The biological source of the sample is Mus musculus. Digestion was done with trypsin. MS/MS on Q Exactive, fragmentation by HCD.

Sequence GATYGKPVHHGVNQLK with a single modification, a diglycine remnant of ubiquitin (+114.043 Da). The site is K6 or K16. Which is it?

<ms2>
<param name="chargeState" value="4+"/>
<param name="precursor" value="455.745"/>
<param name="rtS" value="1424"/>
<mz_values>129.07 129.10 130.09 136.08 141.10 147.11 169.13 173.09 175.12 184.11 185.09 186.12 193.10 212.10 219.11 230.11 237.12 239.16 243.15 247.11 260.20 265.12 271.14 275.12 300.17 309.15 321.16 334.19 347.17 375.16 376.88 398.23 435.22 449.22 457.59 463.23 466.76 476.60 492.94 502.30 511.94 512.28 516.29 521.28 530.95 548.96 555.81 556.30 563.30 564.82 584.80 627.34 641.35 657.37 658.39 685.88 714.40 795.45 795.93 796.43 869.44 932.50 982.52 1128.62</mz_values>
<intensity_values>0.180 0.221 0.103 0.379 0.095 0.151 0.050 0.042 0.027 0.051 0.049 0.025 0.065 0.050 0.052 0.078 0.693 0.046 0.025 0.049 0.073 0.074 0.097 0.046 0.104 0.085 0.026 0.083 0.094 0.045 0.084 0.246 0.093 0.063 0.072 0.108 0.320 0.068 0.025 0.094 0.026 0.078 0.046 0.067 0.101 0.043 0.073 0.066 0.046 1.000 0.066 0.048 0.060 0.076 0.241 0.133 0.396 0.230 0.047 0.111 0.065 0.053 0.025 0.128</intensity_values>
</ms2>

Result: site K6, GATYGK[GG]PVHHGVNQLK. y7^2+ at 398.23, y8^2+ at 466.76 and y10^2+ at 564.82: consistent with K6, not with K16.

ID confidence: secure, 99%
Interpreted peaks: 147.11 y1 | 260.20 y2 | 502.30 y4 | 658.39 y6 | 795.45 y7 | 398.23 y7^2+ | 932.50 y8 | 466.76 y8^2+ | 516.29 y9^2+ | 1128.62 y10 | 564.82 y10^2+ | 376.88 y10^3+ | 685.88 y11^2+ | 457.59 y11^3+ | 714.40 y12^2+ | 476.60 y12^3+ | 795.93 y13^2+ | 530.95 y13^3+ | 129.07 b2 | 230.11 b3 | 129.10 y1-H2O | 130.09 y1-NH3 | 556.30 y10-NH3^2+ | 212.10 b3-H2O | 375.16 b4-H2O | 173.09 AT internal | 237.12 TY-CO internal | 247.11 TY-H2O internal | 265.12 TY internal | 271.14 GVN internal | 275.12 HH internal | 300.17 GK[GG] internal | 334.19 PVH internal | 463.23 YGK[GG] internal | 627.34 PVHHGV internal | 136.08 Y immonium